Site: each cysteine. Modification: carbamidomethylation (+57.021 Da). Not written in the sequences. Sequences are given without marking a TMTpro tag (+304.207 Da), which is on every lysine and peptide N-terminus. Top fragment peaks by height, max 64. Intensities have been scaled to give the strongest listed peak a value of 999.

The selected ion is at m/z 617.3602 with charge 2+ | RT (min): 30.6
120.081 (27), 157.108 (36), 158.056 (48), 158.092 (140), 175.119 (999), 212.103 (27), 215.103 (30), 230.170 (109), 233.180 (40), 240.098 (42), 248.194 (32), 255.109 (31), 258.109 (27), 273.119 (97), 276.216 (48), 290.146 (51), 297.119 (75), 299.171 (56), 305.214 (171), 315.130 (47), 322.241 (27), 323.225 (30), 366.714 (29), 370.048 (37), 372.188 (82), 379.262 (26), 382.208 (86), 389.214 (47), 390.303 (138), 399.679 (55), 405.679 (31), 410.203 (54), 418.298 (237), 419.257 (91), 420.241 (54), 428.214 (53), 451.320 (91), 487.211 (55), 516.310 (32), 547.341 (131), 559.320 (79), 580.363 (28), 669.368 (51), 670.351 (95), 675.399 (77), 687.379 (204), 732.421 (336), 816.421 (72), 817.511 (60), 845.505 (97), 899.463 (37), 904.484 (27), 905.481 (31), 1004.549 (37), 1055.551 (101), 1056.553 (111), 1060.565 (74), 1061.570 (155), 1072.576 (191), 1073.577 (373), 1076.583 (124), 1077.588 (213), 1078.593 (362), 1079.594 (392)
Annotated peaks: 175.119 -> y1+ +R, 290.146 -> y2+ +D, 389.214 -> y3+ +V, 559.320 -> y5+ +GI, 687.379 -> y6+ +Q, 816.421 -> y7+ +E, 418.298 -> b1+ +I, 547.341 -> b2+ +E, 675.399 -> b3+ +Q, 732.421 -> b4+ +G, 845.505 -> b5+ +I, 157.108 -> y1-H2O+, 158.092 -> y1-NH3+, 273.119 -> y2-NH3+, 372.188 -> y3-NH3+, 669.368 -> y6-H2O+, 670.351 -> y6-NH3+, 390.303 -> a1+, 817.511 -> a5+, 215.103 -> internal VD, 240.098 -> internal EQ-H2O, 258.109 -> internal EQ, 297.119 -> internal EQG-H2O, 299.171 -> internal QGI, 315.130 -> internal EQG, 428.214 -> internal EQGI, 305.214 -> whole tag
Best hit: IEQGIVDR [firm, 99%]
Modifications: only the fixed ones | Formula: C47[13C]7H93N13[15N]2O17 | Precursor mass error: +0.7 ppm | Intensity explained: 52% | Bond coverage: 7 of 7 | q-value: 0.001 | Protein match: Volume-regulated anion channel subunit LRRC8A (Lrrc8a, Q4V8I7) | Taxon: Rattus norvegicus

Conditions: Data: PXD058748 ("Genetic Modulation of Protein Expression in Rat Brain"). In terms of species, the sample is from Rattus norvegicus. Conditions of this sample: material: whole brain. The sample was digested using trypsin. The peptide ions were fragmented by HCD; the mass spectrometer was Orbitrap Fusion.